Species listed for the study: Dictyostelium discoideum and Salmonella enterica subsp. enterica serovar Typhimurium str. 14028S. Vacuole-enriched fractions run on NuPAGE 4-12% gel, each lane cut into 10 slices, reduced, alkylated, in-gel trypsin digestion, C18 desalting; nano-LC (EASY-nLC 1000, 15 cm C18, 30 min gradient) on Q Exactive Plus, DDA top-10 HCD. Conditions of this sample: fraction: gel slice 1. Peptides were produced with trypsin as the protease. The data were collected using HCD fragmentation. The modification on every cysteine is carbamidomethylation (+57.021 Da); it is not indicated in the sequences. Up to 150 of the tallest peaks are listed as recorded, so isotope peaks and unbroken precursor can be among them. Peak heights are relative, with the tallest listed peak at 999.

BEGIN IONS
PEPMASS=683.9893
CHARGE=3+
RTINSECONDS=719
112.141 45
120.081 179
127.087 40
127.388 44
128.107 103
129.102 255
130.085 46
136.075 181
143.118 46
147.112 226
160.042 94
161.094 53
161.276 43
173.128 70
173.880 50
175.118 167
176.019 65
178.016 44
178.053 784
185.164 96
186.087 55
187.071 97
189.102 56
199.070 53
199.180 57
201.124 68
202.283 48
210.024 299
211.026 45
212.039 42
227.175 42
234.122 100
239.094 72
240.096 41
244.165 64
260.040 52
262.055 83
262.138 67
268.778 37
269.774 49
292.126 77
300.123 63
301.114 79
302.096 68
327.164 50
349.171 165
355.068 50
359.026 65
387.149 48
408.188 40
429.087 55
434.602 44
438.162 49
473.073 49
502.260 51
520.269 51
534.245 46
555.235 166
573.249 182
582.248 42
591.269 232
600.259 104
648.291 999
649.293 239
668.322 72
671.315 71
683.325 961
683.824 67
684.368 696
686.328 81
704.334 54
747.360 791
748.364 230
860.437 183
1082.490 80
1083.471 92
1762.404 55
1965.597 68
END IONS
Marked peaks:
y1-H2O	129.102
y1-NH3	130.085
y1	147.112
b2-H2O	199.070
y2	262.138
b3-H2O	300.123
internal-DGQ	301.114
internal-GED	302.096
y3	349.171
b4-H2O	387.149
y5	534.245
b6-H2O	573.249
b6	591.269
y7	648.291
y7 M+1	649.293
b7-H2O	686.328
b7	704.334
y8	747.360
y8 M+1	748.364
y9	860.437
Putative IDs:
1) ESTSSVIGEDGQIVGGNASDK 90%
PTMs: none
Formula: C82H136N24O37
Precursor mass error: -1.8 ppm
Backbone bonds with an ion: 9 of 20
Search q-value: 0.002
Protein: Calcium-transporting ATPase (DDB_G0284605, Q54PE8)
Protein positions: 386-406
Measured neutral mass: 2048.946 Da